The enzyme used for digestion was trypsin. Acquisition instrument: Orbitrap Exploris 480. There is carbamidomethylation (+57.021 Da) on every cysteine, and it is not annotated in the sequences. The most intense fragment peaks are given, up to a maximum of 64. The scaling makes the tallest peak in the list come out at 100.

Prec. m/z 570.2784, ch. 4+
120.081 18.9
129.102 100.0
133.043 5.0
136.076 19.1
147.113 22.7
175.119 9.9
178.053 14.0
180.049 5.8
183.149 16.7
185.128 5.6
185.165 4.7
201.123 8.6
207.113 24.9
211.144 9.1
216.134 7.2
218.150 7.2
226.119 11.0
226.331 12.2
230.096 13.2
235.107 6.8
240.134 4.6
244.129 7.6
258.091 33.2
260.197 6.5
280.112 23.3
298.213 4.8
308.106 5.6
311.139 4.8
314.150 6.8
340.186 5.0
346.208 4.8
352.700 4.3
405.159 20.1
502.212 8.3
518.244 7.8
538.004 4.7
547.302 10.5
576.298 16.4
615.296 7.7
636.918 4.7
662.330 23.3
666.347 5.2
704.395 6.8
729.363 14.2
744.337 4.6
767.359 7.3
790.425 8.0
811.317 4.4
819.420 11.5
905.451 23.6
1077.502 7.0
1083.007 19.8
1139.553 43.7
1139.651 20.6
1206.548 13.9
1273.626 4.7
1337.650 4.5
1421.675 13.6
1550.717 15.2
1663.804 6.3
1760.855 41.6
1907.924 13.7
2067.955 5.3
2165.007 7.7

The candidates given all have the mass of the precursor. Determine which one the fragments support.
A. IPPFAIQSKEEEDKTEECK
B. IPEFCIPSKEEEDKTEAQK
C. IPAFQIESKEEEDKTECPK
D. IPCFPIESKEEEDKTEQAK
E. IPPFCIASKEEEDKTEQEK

IPCFPIESKEEEDKTEQAK (D). Matched b and y fragment ions: 5 for A, 14 for B, 5 for C, 20 for D and 8 for E.

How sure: high
Ion assignments: 120.081 is imm(F); 129.102 is y1-H2O; 133.043 is imm(C(cam)); 147.113 is y1; 183.149 is a2; 201.123 is y2-NH3; 211.144 is b2; 218.150 is y2; 340.186 is int. PIE; 346.208 is y3; 352.700 is y6^2+; 405.159 is int. PCF; 502.212 is int. PCFP; 518.244 is b4; 576.298 is y5; 615.296 is b5; 704.395 is y6; 744.337 is int. PCFPIE; 819.420 is y7; 1077.502 is y9; 1083.007 is y18^2+; 1139.553 is parent^2+; 1206.548 is y10; 1421.675 is y12; 1550.717 is y13; 1663.804 is y14; 1760.855 is y15; 1907.924 is y16; 2067.955 is y17; 2165.007 is y18